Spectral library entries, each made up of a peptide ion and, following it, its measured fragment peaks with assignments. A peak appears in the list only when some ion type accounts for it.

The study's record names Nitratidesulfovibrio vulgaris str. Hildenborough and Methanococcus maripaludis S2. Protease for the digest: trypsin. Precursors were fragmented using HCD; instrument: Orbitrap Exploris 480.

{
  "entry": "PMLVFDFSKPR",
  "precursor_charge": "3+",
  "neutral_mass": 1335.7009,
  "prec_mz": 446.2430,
  "masses": [104.053,112.087,120.081,175.120,185.165,192.123,201.106,207.114,213.160,216.136,217.137,219.150,229.101,235.108,244.155,245.132,247.145,255.147,263.103,272.172,317.688,342.185,344.201,362.171,375.201,400.268,410.172,413.258,439.731,441.254,448.735,469.290,475.256,487.300,489.261,498.270,554.811,560.326,588.325,617.340,620.333,634.368,703.348,731.388,732.375,749.397,878.461,896.464,995.534,1108.619],
  "heights": [7,2,67,5,38,2,57,2,15,4,35,10,36,6,5,34,4,5,9,30,22,25,8,7,9,19,2,7,3,18,45,3,4,63,3,33,25,3,4,2,18,54,12,3,3,57,6,100,36,3],
  "label": ["imm M","imm R-NH3","imm F","y1","int LV-CO","y3-NH3^2+","a2","int FS-CO","int LV","int SK","int ML-CO","int VF-CO","b2","int FS","y4^2+","int ML","int VF","y2-NH3","int FD","y2","y5^2+","b3","int MLV","int VFD","y6^2+","y3","int FDF","a4","y7-H2O^2+","b4","y7^2+","y4-H2O","int LVFD","y4","y8-H2O^2+","y8^2+","y9^2+","a5","b5","y5-NH3","y10^2+","y5","b6","y6-H2O","y6-NH3","y6","y7-H2O","y7","y8","y9"]
}
Certainty: confident

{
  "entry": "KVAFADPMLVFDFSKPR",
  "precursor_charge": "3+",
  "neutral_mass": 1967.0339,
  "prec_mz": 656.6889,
  "masses": [101.107,104.053,120.081,175.119,191.119,219.114,228.172,272.173,317.687,334.141,342.185,365.201,375.202,400.272,405.177,448.736,487.304,498.272,554.812,614.336,632.342,634.370,668.859,726.376,729.393,732.365,749.396,761.894,835.428,860.436,870.946,896.465,920.480,973.521,995.534,1072.591,1108.621,1336.713],
  "heights": [4,16,35,10,7,8,6,13,8,5,7,11,8,6,7,26,20,11,5,5,33,43,35,7,12,4,56,8,7,64,21,100,5,44,54,16,22,20],
  "label": ["a1","imm M","imm F","y1","int AF-CO","int AF","b2","y2","y5^2+","int FAD","int PML","b7^2+","y6^2+","y3","int AFAD","y7^2+","y4","y8^2+","y9^2+","b6-H2O","b6","y5","y11^2+","y12^2+","b7","y6-NH3","y6","y13^2+","y14^2+","b8","y15^2+","y7","y16^2+","b9","y8","b10","y9","y11"]
}
Certainty: confident

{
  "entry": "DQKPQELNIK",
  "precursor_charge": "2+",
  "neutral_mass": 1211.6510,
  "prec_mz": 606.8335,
  "masses": [129.102,130.086,147.113,227.067,244.093,260.197,290.151,341.222,355.163,372.190,374.241,421.242,468.244,485.294,487.328,540.314,540.812,549.319,582.287,598.316,616.375,695.378,744.416,823.463,841.481,953.479,969.575],
  "heights": [75,10,16,5,16,4,5,4,7,3,4,5,4,16,5,7,8,7,7,12,4,8,4,7,100,5,6],
  "label": ["y1-H2O","y1-NH3","y1","b2-NH3","b2","y2","b5-H2O^2+","int LNI","b3-NH3","b3","y3","y7^2+","int PQEL","y8^2+","y4","y9-H2O^2+","y9-NH3^2+","y9^2+","int PQELN","prec-NH3^2+","y5","int PQELNI","y6","y7-H2O","y7","b8","y8"]
}
Certainty: confident